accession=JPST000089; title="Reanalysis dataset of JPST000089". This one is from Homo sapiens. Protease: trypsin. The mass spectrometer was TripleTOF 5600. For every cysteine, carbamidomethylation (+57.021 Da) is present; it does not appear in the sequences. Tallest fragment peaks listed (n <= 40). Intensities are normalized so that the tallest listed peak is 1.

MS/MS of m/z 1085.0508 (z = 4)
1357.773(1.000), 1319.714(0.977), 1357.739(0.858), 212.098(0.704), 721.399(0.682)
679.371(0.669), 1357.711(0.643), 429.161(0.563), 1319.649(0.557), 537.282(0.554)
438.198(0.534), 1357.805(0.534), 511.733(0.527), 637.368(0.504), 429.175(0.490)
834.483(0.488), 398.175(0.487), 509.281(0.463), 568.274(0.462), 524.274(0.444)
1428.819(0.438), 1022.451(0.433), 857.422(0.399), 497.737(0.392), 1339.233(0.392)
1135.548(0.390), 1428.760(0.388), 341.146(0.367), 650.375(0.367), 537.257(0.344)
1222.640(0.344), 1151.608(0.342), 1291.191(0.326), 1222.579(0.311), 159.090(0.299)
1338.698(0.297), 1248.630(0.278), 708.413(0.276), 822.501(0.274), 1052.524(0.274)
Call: AQGTLTTPNWPESDYPPGISCSWHIIAPPDQVIALTFEK, probability 0.60
Ion assignments: imm W (159.090); b4-NH3 (341.146); int(PESD) (429.161); int(PPDQ) (438.198); y4 (524.274); y5 (637.368); y12++ (679.371); b10-H2O (1052.524); y24++ (1338.698); y12 (1357.739); y13 (1428.760)